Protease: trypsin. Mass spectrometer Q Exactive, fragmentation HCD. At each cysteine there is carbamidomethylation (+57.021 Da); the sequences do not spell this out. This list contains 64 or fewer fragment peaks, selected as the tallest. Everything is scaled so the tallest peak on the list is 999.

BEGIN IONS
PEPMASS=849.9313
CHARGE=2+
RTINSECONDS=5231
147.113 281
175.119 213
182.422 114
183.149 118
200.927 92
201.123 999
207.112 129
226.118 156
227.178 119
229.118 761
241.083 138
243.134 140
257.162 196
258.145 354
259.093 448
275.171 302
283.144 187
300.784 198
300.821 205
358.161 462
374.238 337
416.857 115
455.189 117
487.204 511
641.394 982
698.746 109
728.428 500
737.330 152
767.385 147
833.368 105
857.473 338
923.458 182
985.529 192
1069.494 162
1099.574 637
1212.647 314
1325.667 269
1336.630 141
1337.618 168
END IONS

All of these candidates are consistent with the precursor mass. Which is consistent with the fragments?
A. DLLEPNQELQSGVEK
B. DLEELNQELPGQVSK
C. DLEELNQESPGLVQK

C, which is DLEELNQESPGLVQK.

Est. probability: 99%
Explained peaks:
201.123 a2
641.394 y6
229.118 b2
1099.574 y10
487.204 b4
728.428 y7
358.161 b3
259.093 int. EE
258.145 y2-NH3
857.473 y8
374.238 y3
1212.647 y11
275.171 y2
147.113 y1
257.162 y2-H2O
985.529 y9
243.134 int. LE
241.083 int. EE-H2O